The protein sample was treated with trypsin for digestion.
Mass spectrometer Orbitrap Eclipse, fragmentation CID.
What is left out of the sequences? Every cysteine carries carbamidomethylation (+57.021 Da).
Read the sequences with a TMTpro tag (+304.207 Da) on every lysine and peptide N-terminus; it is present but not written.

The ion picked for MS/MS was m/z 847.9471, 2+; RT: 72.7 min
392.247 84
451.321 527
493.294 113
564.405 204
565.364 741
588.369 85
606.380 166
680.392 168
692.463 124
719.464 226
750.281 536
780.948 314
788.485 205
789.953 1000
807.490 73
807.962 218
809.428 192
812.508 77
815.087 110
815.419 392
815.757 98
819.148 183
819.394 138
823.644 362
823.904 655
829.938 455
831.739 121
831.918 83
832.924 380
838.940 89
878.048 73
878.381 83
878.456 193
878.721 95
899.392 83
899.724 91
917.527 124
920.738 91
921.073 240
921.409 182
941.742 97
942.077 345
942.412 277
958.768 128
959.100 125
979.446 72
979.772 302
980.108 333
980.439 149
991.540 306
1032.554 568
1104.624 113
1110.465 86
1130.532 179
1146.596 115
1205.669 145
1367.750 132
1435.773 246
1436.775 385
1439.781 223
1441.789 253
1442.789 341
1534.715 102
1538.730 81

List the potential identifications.
1) STLLS[Phospho]EDNK: almost certain, 99%

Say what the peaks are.
392.25: b1
451.32: y1
493.29: b2
565.36: y2
588.37: b3-H2O
606.38: b3
680.39: y3
719.46: b4
788.49: b5-H3PO4
809.43: y4
838.94: precursor-H2O^2
878.46: y5-H3PO4
917.53: b6-H3PO4
991.54: y6-H3PO4
1032.55: b7-H3PO4
1104.62: y7-H3PO4
1130.53: b7
1146.60: b8-H3PO4
1205.67: y8-H3PO4